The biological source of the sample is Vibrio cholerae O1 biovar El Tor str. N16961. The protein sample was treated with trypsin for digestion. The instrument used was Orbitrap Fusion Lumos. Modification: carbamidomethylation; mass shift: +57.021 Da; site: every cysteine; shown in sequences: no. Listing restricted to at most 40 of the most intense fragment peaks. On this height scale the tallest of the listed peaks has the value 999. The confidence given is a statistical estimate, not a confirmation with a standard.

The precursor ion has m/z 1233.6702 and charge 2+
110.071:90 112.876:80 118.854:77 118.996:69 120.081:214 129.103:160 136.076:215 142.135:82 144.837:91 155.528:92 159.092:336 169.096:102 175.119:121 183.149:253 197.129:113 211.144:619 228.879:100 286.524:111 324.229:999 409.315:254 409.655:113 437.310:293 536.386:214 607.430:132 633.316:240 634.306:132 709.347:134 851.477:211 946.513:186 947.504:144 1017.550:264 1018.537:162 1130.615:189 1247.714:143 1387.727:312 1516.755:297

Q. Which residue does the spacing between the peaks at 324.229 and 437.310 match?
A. Between the peaks lies a gap of 113.081, matching leucine or isoleucine (L/I), for which the residue mass is 113.084.

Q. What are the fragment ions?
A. y1 at 175.119; a2 at 183.149; b2 at 211.144; b3 at 324.229; a4 at 409.315; b4 at 437.310; b5 at 536.386; y5 at 633.316; b8 at 851.477; y8 at 946.513; y9 at 1017.550; y10 at 1130.615; y13 at 1387.727; y14 at 1516.755

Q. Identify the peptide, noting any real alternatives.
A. PLLIVAEDVEGEALATLVVNNMR
How sure: 0.99

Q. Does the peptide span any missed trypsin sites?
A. Zero missed sites.

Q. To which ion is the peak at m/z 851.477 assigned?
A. Ion b8 is the peak at m/z 851.477: the first 8 residues (PLLIVAED), charge 1+.